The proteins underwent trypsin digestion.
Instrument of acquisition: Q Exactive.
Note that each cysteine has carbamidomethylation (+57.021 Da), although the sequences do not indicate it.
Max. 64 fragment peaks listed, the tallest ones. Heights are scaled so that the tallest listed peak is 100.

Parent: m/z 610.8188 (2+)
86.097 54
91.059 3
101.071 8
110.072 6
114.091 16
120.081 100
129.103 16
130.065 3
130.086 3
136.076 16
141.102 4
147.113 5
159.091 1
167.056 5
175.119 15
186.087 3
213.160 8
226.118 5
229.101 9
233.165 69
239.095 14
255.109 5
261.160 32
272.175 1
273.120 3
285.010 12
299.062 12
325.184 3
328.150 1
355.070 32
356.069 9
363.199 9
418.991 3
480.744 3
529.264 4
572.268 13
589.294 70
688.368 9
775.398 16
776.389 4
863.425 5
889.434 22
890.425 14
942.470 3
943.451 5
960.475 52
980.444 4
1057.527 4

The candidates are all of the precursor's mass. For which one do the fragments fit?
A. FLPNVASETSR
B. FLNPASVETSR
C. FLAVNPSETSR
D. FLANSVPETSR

The peptide is FLANSVPETSR (D). Match counts for b and y ions: 6 for A, 5 for B, 6 for C and 9 for D.

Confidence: 0.99
Fragment matches: 120.081 -> immonium F, 589.294 -> y5, 233.165 -> a2, 86.097 -> immonium L/I, 960.475 -> y9, 261.160 -> b2, 889.434 -> y8, 775.398 -> y7, 175.119 -> y1, 572.268 -> y5-NH3, 688.368 -> y6, 363.199 -> y3, 255.109 -> internal ANS-H2O, 943.451 -> y9-NH3, 273.120 -> internal ANS, 480.744 -> y9²⁺, 942.470 -> b9-NH3, 186.087 -> internal AN, 328.150 -> internal PET